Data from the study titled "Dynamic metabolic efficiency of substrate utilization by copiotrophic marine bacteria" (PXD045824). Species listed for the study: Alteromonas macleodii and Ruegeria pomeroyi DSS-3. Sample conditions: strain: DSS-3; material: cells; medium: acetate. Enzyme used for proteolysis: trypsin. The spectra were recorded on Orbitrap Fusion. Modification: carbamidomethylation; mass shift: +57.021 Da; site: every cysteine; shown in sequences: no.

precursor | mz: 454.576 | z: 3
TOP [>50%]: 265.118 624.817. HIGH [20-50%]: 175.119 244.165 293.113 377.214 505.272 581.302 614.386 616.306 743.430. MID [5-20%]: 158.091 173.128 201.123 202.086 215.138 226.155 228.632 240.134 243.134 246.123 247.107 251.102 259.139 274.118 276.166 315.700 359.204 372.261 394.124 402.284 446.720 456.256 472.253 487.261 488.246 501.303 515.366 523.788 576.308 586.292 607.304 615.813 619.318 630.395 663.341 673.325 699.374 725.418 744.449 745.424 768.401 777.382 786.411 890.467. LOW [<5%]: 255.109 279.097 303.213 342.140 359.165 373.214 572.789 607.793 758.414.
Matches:
1) LSDRLNSAQTTR - 99%
Mods: none
Elemental formula: C54H96N20O21
Share of listed intensity explained: 47%
Bonds covered: 11 of 11
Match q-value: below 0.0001
Protein match: Exodeoxyribonuclease 7 large subunit (xseA, Q5LTR9)
Residues: 387-398
Taxon: Ruegeria pomeroyi
Measured neutral mass: 1360.706 Da
Order not shown by the fragments: none
Identified fragments: 175.119: y1, 276.166: y2, 377.214: y3, 505.272: y4, 576.308: y5, 663.341: y6, 777.382: y7, 890.467: y8, 523.788: y9++, 581.302: y10++, 624.817: y11++, 201.123: b2, 472.253: b4, 699.374: b6, 786.411: b7, 158.091: y1-NH3, 259.139: y2-NH3, 359.204: y3-H2O, 487.261: y4-H2O, 488.246: y4-NH3, 572.789: y10-NH3++, 615.813: y11-H2O++, 616.306: y11-NH3++, 768.401: b7-H2O, 173.128: a2, 758.414: a7, 359.165: internal SDR